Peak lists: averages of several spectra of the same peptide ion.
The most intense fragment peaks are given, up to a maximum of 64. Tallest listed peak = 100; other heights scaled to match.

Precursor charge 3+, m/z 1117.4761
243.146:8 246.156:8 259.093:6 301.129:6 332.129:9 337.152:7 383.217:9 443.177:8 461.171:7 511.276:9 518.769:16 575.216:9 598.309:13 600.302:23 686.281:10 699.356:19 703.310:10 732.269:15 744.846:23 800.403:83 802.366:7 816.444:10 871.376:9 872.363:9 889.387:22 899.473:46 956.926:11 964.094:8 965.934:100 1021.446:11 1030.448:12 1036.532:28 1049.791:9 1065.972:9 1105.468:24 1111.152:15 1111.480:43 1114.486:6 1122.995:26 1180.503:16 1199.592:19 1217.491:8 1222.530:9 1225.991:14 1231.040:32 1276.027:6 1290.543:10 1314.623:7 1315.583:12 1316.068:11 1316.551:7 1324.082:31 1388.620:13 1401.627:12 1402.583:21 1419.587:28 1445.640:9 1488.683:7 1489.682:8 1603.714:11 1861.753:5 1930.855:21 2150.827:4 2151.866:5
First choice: MAEENKWTDN[Deamidated]AEPTEDSSDYHVTTSQHAR 0.80; MAEEN[Deamidated]KWTDNAEPTEDSSDYHVTTSQHAR 0.15
From protein: Translation initiation factor IF-2 (infB, P0A705)
Position in protein: 209-237
Peaks accounted for for the first candidate: [(246.156, "y2+"), (383.217, "y3+"), (511.276, "y4+"), (598.309, "y5+"), (699.356, "y6+"), (800.403, "y7+"), (899.473, "y8+"), (1036.532, "y9+"), (518.769, "y9++"), (1199.592, "y10+"), (600.302, "y10++"), (1314.623, "y11+"), (1488.683, "y13+"), (744.846, "y13++"), (1603.714, "y14+"), (802.366, "y14++"), (1930.855, "y17+"), (965.934, "y17++"), (1030.448, "y18++"), (1065.972, "y19++"), (1388.620, "y24++"), (1445.640, "y25++"), (332.129, "b3+"), (461.171, "b4+"), (575.216, "b5+"), (703.310, "b6+"), (889.387, "b7+"), (1105.468, "b9+"), (1276.027, "b22++"), (956.926, "y17-H2O++"), (1021.446, "y18-H2O++"), (1114.486, "y20-H2O++"), (1222.530, "y22-H2O++"), (686.281, "b6-NH3+"), (871.376, "b7-H2O+"), (872.363, "b7-NH3+"), (1217.491, "b21-H2O++"), (1111.480, "parent-H2O+++"), (243.146, "int(NK)"), (259.093, "int(EE)"), (301.129, "int(YH)"), (443.177, "int(PTED)"), (1489.682, "y13+ isotope")]

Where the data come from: Material from Escherichia coli was analysed. The fragmentation method was HCD.